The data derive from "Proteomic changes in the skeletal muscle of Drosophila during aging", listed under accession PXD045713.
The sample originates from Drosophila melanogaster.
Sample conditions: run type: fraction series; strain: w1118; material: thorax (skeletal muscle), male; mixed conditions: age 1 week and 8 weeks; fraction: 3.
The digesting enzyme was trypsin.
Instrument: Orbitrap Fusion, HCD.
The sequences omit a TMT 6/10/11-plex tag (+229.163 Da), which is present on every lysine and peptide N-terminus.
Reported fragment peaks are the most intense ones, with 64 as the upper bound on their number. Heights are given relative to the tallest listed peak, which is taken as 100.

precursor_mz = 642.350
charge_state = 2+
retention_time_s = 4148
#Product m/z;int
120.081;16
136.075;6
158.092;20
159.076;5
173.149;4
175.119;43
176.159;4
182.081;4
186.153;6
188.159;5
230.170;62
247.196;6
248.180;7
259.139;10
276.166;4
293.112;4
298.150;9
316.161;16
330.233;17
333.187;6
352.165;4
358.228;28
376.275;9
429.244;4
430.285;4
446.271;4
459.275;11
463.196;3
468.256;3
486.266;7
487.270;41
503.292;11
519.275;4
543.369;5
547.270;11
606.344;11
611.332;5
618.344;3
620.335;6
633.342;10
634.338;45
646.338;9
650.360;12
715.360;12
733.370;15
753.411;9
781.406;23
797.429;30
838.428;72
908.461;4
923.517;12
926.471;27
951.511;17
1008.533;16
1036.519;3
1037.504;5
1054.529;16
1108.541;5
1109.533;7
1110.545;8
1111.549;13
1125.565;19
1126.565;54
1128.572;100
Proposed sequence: QEFFGLGTR
How sure: 99%
Next best: none close
Calculated monoisotopic mass: 1282.6873 Da | Matched intensity: 62% | Backbone bonds with an ion: 8 of 8 | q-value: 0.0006 | Neutral mass: 1282.685 Da
Annotated peaks: 120.08 -> imm(F); 158.09 -> y1-NH3+; 159.08 -> int(GT); 175.12 -> y1+; 230.17 -> cleaved tag; 259.14 -> y2-NH3+; 276.17 -> y2+; 316.16 -> y3-NH3+; 330.23 -> a1+; 333.19 -> y3+; 352.17 -> int(FFG); 358.23 -> b1+; 429.24 -> y4-NH3+; 446.27 -> y4+; 459.28 -> a2+; 486.27 -> y5-NH3+; 487.27 -> b2+; 503.29 -> y5+; 606.34 -> a3+; 633.34 -> prec-H2O++; 634.34 -> b3+; 650.36 -> y6+; 753.41 -> a4+; 781.41 -> b4+; 797.43 -> y7+; 838.43 -> b5+; 908.46 -> y8-H2O+; 923.52 -> a6+; 926.47 -> y8+; 951.51 -> b6+; 1008.53 -> b7+